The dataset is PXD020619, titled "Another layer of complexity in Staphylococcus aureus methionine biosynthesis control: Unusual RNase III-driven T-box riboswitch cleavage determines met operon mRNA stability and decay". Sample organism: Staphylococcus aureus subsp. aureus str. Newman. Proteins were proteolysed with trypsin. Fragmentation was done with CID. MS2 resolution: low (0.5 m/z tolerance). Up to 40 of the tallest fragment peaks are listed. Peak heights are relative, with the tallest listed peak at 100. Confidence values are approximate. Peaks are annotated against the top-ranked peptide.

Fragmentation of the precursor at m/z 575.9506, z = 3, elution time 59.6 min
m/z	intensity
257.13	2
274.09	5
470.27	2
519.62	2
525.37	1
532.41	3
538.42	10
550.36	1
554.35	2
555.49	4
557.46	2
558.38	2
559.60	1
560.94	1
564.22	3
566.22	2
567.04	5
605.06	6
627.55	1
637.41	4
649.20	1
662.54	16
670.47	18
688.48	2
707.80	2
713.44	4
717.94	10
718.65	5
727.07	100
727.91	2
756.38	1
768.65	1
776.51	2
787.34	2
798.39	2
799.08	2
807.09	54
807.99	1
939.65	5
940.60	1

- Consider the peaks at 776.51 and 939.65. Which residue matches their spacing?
  Taking the difference yields 163.14, in agreement with tyrosine (Y), residue mass 163.06.

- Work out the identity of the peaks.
  662.54 [y5]; 776.51 [y6 +N]; 939.65 [y7 +Y]; 470.27 [y7++]; 555.49 [y9++ +AV]; 605.06 [y10++ +V]; 727.07 [y12++ +ED]; 807.09 [y13++ +C[+57.0215]]; 538.42 [y13+++]; 717.94 [y12-H2O++]; 670.47 [b6-H2O]; 940.60 [y7 isotope]

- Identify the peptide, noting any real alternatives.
  LC[+57.0215]EDVAVYNHQIEK[+8.0142]
Probability: 99%

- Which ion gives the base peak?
  It is y12++ at m/z 727.07: the last 12 residues (EDVAVYNHQIEK), charge 2+.

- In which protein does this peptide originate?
  Pyruvate oxidase (poxB, A0A0H3KIX5), residues 122 to 135.

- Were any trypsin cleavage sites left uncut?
  Missed sites: 0.